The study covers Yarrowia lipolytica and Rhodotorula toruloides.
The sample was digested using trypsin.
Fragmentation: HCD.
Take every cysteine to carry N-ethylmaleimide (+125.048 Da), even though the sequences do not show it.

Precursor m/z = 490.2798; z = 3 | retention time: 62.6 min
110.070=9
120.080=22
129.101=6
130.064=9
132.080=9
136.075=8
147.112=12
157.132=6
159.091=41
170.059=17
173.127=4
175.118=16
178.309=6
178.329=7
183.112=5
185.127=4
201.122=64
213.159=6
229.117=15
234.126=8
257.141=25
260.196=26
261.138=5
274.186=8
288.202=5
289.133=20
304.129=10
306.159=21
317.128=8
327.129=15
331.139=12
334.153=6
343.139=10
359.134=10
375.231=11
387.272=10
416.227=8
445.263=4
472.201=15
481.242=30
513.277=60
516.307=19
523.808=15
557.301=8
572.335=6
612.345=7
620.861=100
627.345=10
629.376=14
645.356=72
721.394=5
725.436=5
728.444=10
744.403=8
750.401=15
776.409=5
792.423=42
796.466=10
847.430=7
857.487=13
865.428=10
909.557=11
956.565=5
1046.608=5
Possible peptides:
  DLPPHLAIVPSGPR (firm)
Modifications: none
Chemical formula: C67H109N19O18
Monoisotopic mass: 1467.8198 Da
Cleavages seen: 10 of 13
Observed mass: 1467.818 Da
Stretches of unproven order: D1-L2, S11-P13
Explained peaks: imm H = 110.070; y1 = 175.118; a2 = 201.122; b2 = 229.117; y5++ = 257.141; y4 = 416.227; y5 = 513.277; y10++ = 523.808; y11++ = 572.335; y6 = 612.345; y12++ = 620.861; internal PPHLAI = 629.376; y7 = 725.436; b7 = 744.403; y8 = 796.466; b8 = 857.487; y9 = 909.557; y10 = 1046.608